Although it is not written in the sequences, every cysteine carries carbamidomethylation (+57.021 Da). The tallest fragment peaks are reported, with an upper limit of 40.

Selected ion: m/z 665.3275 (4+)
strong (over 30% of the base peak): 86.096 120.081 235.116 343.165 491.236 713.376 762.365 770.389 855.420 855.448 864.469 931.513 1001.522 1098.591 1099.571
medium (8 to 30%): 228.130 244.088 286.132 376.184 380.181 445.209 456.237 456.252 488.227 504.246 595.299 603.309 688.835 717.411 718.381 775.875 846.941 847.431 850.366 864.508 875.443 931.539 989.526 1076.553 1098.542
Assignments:
  491.236 y4
  717.411 y6 +LI
  864.469 y7 +F
  1001.522 y8 +H
  1098.591 y9 +P
  713.376 y12++ +VNN
  770.389 y13++ +N
  855.448 y15++ +GL
  343.165 b3 +VQD
  456.252 b4 +L
  603.309 b5 +F
  850.366 b7 +CS
  846.941 y15-NH3++
  235.116 int PH
  376.184 int DLF
  504.246 int QDLF
  86.096 immonium L/I
  120.081 immonium F
Candidate sequences:
1) VQDLFCSVGLNVNNPHFLIMQGR (0.99)
Modifications: only the fixed ones | Chemical formula: C117H184N34O33S2 | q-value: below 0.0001 | Protein: Structural maintenance of chromosomes protein 2 (SMC2, O95347) | Measured neutral mass: 2657.281 Da

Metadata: The sample was prepared from Homo sapiens. The sample: strain: 201B7 induced pluripotent stem cell line (passage 32); material: cell lysate tryptic digest. The peptides result from digestion with trypsin. The peptides were measured on TripleTOF 5600.